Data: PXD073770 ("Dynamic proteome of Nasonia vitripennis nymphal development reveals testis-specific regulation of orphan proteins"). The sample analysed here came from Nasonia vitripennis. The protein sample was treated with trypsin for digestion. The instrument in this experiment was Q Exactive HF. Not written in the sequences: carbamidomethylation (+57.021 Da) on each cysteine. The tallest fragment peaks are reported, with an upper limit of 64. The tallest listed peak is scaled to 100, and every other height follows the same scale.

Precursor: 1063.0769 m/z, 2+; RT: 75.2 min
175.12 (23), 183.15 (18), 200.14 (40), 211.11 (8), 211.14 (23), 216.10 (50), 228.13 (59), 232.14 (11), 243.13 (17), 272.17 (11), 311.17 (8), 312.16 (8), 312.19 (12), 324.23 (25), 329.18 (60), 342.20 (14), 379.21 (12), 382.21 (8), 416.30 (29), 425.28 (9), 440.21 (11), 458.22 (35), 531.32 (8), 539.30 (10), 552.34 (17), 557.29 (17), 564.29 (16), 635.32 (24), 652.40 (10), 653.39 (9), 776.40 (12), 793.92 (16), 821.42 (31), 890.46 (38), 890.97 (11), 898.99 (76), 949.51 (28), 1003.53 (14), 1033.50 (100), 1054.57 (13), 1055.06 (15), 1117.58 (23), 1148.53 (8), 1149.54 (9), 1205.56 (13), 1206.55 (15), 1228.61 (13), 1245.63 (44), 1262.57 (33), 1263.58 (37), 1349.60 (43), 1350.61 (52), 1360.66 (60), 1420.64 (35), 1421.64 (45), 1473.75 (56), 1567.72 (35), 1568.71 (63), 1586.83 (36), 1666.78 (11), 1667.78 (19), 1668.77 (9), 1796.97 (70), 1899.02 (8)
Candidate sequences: {"NITPILLDQNINNMDKLR": "confident, 99%"}
Calculated mass: 2124.1361 Da
Mass error: +1.5 ppm
Intensity explained: 51%
Bond coverage: 13 of 17
Neutral mass: 2124.139 Da
Fragment matches:
| m/z | ion |
|---|---|
| 175.12 | y_1 |
| 416.30 | y_3 |
| 531.32 | y_4 |
| 776.40 | y_6 |
| 890.46 | y_7 |
| 1003.53 | y_8 |
| 1117.58 | y_9 |
| 1245.63 | y_10 |
| 1360.66 | y_11 |
| 1473.75 | y_12 |
| 1586.83 | y_13 |
| 793.92 | y_13++ |
| 1796.97 | y_15 |
| 898.99 | y_15++ |
| 949.51 | y_16++ |
| 228.13 | b_2 |
| 329.18 | b_3 |
| 652.40 | b_6 |
| 1228.61 | y_10-NH3 |
| 211.11 | b_2-NH3 |
| 311.17 | b_3-H2O |
| 312.16 | b_3-NH3 |
| 200.14 | a_2 |
| 183.15 | internal PI-CO |
| 211.14 | internal PI |
| 312.19 | internal ITP |
| 324.23 | internal PIL |
| 342.20 | internal LLD |
| 425.28 | internal ITPI |
| 552.34 | internal PILLD |
Likely interfering peptide: SQLEVFASGGDPDSVAGQFGR (2+), giving b_2 216.10, y_2 232.14, y_3 379.21, b_4 458.22, b_5 557.29, y_5 564.29, y_8 821.42, y_10 1033.50, y_11 1148.53, y_12 1205.56, y_13 1262.57, y_14 1349.60, y_15 1420.64, y_16 1567.72, y_17 1666.78